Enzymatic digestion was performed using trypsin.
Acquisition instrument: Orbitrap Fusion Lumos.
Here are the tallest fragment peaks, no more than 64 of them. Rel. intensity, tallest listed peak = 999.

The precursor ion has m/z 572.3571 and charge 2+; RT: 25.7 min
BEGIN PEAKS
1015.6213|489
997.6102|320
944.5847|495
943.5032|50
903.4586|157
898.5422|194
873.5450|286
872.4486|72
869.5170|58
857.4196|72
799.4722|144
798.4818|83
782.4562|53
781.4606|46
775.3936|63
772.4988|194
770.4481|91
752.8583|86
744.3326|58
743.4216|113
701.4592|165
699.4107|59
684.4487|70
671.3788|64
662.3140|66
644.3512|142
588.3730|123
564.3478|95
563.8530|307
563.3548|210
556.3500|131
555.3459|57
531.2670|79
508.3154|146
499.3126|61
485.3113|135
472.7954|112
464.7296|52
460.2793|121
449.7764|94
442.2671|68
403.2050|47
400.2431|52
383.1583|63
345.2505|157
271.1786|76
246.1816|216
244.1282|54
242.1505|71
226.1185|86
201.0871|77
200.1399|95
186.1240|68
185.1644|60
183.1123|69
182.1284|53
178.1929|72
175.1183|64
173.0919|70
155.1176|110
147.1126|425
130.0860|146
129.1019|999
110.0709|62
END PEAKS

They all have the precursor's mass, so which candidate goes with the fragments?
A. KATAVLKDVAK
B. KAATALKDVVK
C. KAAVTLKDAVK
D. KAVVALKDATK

B, peptide KAATALKDVVK.

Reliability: confident
Fragment annotation:
129.1019: y1-H2O
130.0860: y1-NH3
147.1126: y1
173.0919: internal AT
182.1284: b2-H2O
183.1123: b2-NH3
200.1399: b2
246.1816: y2
271.1786: b3
345.2505: y3
400.2431: b8++
442.2671: y4-H2O
449.7764: b9++
460.2793: y4
472.7954: y9++
499.3126: b10++
508.3154: y10++
556.3500: b6
563.3548: prec-H2O++
563.8530: prec-NH3++
588.3730: y5
684.4487: b7
701.4592: y6
772.4988: y7
781.4606: b8-H2O
799.4722: b8
873.5450: y8
898.5422: b9
944.5847: y9
997.6102: b10
1015.6213: y10